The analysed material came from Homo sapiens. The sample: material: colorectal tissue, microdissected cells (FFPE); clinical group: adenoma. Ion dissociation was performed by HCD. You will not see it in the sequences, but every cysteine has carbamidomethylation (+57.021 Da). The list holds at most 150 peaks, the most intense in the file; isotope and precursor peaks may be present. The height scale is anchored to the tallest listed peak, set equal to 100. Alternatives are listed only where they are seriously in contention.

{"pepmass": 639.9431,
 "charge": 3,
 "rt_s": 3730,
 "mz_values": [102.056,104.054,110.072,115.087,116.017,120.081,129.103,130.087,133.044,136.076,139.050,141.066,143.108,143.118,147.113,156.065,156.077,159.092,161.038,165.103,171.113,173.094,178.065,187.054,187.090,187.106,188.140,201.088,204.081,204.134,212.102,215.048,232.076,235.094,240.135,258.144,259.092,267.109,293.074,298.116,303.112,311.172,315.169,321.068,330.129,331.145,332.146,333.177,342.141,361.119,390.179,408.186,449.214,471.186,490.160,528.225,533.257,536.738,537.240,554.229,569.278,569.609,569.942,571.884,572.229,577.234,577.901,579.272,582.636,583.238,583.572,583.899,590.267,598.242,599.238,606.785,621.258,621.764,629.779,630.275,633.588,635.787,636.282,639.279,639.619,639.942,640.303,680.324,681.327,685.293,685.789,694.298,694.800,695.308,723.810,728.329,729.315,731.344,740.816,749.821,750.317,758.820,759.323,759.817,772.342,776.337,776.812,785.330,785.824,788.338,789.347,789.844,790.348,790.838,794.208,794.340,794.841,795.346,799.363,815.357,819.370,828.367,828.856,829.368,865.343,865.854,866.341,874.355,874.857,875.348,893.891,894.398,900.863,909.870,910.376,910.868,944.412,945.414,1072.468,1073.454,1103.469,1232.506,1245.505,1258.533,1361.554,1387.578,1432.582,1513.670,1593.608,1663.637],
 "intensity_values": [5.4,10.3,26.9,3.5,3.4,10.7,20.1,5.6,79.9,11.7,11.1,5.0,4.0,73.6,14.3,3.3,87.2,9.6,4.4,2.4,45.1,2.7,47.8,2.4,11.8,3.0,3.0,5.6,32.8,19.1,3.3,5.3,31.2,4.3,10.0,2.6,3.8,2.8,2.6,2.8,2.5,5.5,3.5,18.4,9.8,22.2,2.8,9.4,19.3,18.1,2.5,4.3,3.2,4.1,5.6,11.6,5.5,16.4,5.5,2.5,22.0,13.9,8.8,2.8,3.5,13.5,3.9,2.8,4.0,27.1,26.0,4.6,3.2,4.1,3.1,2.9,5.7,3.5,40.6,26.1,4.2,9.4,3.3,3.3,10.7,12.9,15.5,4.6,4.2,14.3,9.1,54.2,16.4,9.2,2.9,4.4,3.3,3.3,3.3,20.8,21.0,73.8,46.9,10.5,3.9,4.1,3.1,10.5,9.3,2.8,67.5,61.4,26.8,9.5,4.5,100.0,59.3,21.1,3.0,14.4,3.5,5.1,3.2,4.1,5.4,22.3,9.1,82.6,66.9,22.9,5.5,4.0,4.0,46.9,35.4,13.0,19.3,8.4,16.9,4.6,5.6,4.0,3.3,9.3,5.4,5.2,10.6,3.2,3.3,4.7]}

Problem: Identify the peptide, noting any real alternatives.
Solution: VACAEEWQESRTEGEH
Certainty: 0.99

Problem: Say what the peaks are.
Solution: 102.056 = imm(E), 110.072 = imm(H), 133.044 = imm(C(cam)), 143.118 = a(2), 156.077 = y(1), 159.092 = imm(W), 171.113 = b(2), 173.094 = internal AE-28, 201.088 = internal AE, 204.081 = internal AC-28, 232.076 = internal AC, 259.092 = internal EE, 267.109 = y(2)-18, 303.112 = internal ACA, 330.129 = internal AEE, 331.145 = b(3), 332.146 = b(3) iso1, 342.141 = y(3), 361.119 = internal CAE, 408.186 = y(7)^2, 471.186 = y(4), 490.160 = internal CAEE, 528.225 = y(9)-17^2, 536.738 = y(9)^2, 537.240 = y(9)^2 iso1, 554.229 = y(5)-18, 572.229 = y(5), 583.238 = y(14)^3, 583.572 = y(14)^3 iso1, 621.258 = y(10)-17^2, 621.764 = y(10)-17^2 iso1, 629.779 = y(10)^2, 630.275 = y(10)^2 iso1, 639.942 = precursor^3, 685.293 = y(11)-18^2, 685.789 = y(11)-18^2 iso1, 694.298 = y(11)^2, 694.800 = y(11)^2 iso1, 728.329 = y(6), 749.821 = y(12)-18^2, 750.317 = y(12)-17^2, 758.820 = y(12)^2, 759.323 = y(12)^2 iso1, 785.330 = y(13)-18^2, 794.340 = y(13)^2, 794.841 = y(13)^2 iso1, 795.346 = y(13)^2 iso2, 815.357 = y(7), 865.343 = y(14)-18^2, 874.355 = y(14)^2, 874.857 = y(14)^2 iso1, 900.863 = y(15)-18^2, 909.870 = y(15)^2, 910.376 = y(15)^2 iso1, 944.412 = y(8), 945.414 = y(8) iso1, 1072.468 = y(9), 1258.533 = y(10), 1387.578 = y(11)